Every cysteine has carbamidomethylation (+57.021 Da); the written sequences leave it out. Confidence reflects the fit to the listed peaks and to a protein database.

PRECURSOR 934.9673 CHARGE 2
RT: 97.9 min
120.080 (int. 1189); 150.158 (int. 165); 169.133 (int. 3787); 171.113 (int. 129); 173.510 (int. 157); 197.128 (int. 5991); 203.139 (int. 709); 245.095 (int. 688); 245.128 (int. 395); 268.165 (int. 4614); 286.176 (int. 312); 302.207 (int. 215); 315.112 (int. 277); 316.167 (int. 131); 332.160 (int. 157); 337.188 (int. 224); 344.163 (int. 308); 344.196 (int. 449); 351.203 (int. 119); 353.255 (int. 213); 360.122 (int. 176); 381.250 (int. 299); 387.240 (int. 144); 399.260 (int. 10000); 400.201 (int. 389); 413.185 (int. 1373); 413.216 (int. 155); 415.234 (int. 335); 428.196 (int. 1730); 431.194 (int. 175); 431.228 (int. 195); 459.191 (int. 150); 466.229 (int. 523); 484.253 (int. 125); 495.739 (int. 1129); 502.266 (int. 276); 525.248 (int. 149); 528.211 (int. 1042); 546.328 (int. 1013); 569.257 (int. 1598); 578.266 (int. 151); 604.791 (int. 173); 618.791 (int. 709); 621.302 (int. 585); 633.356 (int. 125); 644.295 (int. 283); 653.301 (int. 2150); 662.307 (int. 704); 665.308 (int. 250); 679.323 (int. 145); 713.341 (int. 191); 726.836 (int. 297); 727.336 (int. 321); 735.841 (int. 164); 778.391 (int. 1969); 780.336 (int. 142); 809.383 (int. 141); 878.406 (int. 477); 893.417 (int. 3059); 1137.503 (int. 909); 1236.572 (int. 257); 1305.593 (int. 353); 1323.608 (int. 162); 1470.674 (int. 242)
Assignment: LPGCPPGVDPM(+15.99)VSFPVAL, 95%
PTMs: oxidation on M11; Formula: C85H133N19O24S2; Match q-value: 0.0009; Measured neutral mass: 1867.920 Da; Residues whose order the peaks leave open: L1-G3, P6-G7, P10-M11, A17-L18
Labelled peaks: [(120.08, "imm F"), (169.13, "internal PV-CO"), (171.11, "internal VA"), (197.13, "internal PV"), (203.14, "y2"), (245.10, "internal PM(+15.99)"), (245.13, "internal FP"), (268.17, "b3"), (302.21, "y3"), (315.11, "internal PGC"), (332.16, "internal SFP"), (344.16, "internal PM(+15.99)V"), (344.20, "internal FPV"), (351.20, "internal PPGV"), (360.12, "internal DPM(+15.99)"), (381.25, "y4-H2O"), (399.26, "y4"), (400.20, "a4"), (415.23, "internal FPVA"), (428.20, "b4"), (431.19, "internal PM(+15.99)VS"), (431.23, "internal VSFP"), (459.19, "internal VDPM(+15.99)"), (466.23, "internal PPGVD"), (525.25, "b5"), (546.33, "y5"), (578.27, "internal PM(+15.99)VSF"), (633.36, "y6"), (679.32, "b7"), (778.39, "b8"), (893.42, "b9"), (1137.50, "b11"), (1236.57, "b12"), (1305.59, "b13-H2O"), (1323.61, "b13"), (1470.67, "b14")]

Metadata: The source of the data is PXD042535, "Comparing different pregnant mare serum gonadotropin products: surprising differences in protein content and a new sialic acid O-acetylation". Derived from Equus caballus. 50 µg of each product digested by modified FASP (3K MWCO filter, DTT reduction, iodoacetamide alkylation) with trypsin or GluC for 16 h, C18 ZipTip desalting; LC-MS/MS on Q Exactive. Experimental condition: material: pregnant mare serum gonadotropin product; product: company C. Cleavage enzyme: trypsin. Instrument used: Q Exactive.